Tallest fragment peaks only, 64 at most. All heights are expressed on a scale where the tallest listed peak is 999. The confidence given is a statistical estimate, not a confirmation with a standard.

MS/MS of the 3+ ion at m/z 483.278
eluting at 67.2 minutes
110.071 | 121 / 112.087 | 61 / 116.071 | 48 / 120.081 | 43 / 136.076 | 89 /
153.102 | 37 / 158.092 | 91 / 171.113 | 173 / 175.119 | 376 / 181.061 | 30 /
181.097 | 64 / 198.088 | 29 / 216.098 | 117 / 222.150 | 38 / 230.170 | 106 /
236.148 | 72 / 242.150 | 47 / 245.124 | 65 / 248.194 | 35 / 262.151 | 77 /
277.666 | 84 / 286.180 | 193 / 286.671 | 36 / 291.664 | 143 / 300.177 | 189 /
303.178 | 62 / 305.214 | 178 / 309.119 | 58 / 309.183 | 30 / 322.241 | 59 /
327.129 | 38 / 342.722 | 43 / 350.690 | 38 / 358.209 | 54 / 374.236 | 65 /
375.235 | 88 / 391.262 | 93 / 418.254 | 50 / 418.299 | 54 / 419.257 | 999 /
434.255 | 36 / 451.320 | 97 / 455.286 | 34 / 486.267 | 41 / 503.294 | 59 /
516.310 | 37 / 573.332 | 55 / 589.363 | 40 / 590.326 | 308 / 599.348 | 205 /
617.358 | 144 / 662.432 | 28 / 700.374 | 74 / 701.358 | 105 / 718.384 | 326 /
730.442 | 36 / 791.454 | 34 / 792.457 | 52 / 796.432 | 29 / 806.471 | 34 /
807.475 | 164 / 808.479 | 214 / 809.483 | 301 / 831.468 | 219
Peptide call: (+304.21)-NPTLQSQLSR [0.99]
Calculated monoisotopic mass: 1446.8115 Da | Share of listed intensity explained: 56% | Source protein: A-kinase anchor protein SPHKAP (SPHKAP, Q2M3C7) | Precursor neutral mass: 1446.812 Da | Stretches of unproven order: none
Fragment ions: 419.257 -> b1 | 175.119 -> y1 | 718.384 -> y6 | 590.326 -> y5 | 831.468 -> y7 | 599.348 -> b3-H2O | 305.214 -> intact tag | 617.358 -> b3 | 216.098 -> internal QS | 701.358 -> y6-NH3 | 391.262 -> a1 | 158.092 -> y1-NH3 | 375.235 -> y3 | 262.151 -> y2 | 700.374 -> y6-H2O | 245.124 -> y2-NH3 | 112.087 -> imm. R-NH3 | 503.294 -> y4 | 358.209 -> y3-NH3 | 242.150 -> internal LQ | 486.267 -> y4-NH3 | 589.363 -> a3 | 350.690 -> y6-H2O++ | 516.310 -> b2 | 730.442 -> b4 | 198.088 -> internal QS-H2O

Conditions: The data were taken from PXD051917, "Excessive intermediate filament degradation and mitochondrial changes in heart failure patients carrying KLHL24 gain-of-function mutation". Origin (species): Homo sapiens. Cleaved with trypsin. The measurements used Orbitrap Exploris 480 as the mass spectrometer and HCD for fragmentation.